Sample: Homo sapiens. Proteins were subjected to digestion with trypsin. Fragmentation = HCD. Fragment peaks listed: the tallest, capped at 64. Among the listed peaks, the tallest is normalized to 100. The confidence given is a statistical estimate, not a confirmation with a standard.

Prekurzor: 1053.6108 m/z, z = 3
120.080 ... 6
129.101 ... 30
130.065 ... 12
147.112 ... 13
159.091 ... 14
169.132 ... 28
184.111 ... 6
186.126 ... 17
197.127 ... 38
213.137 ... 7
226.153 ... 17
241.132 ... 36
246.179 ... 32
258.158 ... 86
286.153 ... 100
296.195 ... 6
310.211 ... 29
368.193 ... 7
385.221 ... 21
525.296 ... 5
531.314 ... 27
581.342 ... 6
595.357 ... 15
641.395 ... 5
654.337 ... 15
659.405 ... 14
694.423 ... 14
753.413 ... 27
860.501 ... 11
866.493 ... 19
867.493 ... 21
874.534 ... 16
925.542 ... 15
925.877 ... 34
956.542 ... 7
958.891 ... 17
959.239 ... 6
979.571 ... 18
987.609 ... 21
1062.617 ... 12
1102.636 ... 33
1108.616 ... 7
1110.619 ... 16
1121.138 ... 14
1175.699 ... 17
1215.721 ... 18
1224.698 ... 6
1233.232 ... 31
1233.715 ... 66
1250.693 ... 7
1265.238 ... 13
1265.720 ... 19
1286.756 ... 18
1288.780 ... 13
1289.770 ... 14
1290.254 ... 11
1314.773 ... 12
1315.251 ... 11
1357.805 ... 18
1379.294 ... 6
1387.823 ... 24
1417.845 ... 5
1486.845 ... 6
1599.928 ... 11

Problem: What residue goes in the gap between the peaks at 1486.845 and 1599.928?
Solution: The gap is 113.083, which matches leucine or isoleucine (L/I), residue mass 113.084.

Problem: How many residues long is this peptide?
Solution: 29 residues long.

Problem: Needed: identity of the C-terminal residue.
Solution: Lysine (K)

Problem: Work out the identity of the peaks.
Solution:
286.153,b(2)+
258.158,a(2)+
197.127,internal VP
925.877,y(26)+++ 13C
1102.636,y(10)+
246.179,y(2)+
1233.232,y(23)++
129.101,y(1)-H2O+
310.211,internal PVL
169.132,internal VP-CO
531.314,y(5)+
1387.823,y(26)++
385.221,b(3)+
987.609,y(9)+
1215.721,y(11)+
1357.805,y(13)+
1286.756,y(12)+
1175.699,y(22)-H2O++
226.153,internal PK
874.534,y(8)+
925.542,y(26)+++
1289.770,y(24)++
159.091,immonium W
659.405,y(6)+
694.423,b(6)+
147.112,y(1)+
1314.773,b(24)++
1599.928,y(15)+
296.195,internal VVP
1486.845,y(14)+
1379.294,y(26)-NH3++
581.342,b(5)+
1224.698,y(23)-NH3++
641.395,y(6)-H2O+

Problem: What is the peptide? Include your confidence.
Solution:
* WVVPVLPKGELEVLLEAAIDLSKKGLDVK	99%